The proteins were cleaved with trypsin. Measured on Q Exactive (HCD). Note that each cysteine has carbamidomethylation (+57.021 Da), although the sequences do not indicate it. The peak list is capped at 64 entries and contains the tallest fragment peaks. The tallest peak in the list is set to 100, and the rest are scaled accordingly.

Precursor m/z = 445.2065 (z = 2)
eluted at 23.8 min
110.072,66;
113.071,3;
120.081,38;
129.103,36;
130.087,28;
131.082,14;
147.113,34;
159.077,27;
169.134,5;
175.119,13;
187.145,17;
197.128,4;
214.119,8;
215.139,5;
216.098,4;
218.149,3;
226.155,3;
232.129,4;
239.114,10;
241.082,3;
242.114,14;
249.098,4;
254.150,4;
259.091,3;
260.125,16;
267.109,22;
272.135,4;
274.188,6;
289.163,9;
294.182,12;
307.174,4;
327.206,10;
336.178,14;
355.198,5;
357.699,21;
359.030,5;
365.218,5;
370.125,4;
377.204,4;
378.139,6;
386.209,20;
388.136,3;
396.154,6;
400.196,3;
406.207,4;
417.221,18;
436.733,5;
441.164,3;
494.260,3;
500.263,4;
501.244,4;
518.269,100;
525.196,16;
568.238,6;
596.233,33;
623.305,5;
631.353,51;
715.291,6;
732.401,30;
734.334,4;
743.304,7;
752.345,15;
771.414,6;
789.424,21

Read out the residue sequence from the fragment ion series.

Charge 2+ and m/z 445.2065 put the neutral mass of the precursor at 888.398 Da.

y-ion ladder, read starting at the C-terminus, from H2O plus a proton (19.018):
y1 147.113: +128.095 = K
y2 294.182: +147.069 = F
y3 365.218: +71.036 = A
y4 494.260: +129.042 = E
y5 623.305: +129.045 = E
y6 752.345: +129.040 = E
The last y ion falls 137.06 short of MH+, which corresponds to H

The b series goes from the N-terminus, and its starting value is a proton (1.007):
b2 267.109: +266.102 = a gap, perhaps E + H
b3 396.154: +129.045 = E
b4 525.196: +129.042 = E
b5 596.233: +71.037 = A
b6 743.304: +147.071 = F
From the last b ion up to MH+ less water: 128.09 = K

The matching sequence is HEEEAFK, which has a calculated mass of 888.398 Da.

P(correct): 99%
Peaks accounted for:
147.113 → y_1
294.182 → y_2
365.218 → y_3
494.260 → y_4
623.305 → y_5
752.345 → y_6
267.109 → b_2
396.154 → b_3
525.196 → b_4
596.233 → b_5
743.304 → b_6
129.103 → y_1-H2O
130.087 → y_1-NH3
734.334 → y_6-H2O
249.098 → b_2-H2O
378.139 → b_3-H2O
239.114 → a_2
568.238 → a_5
370.125 → internal-EEE-H2O
388.136 → internal-EEE
110.072 → immonium H
120.081 → immonium F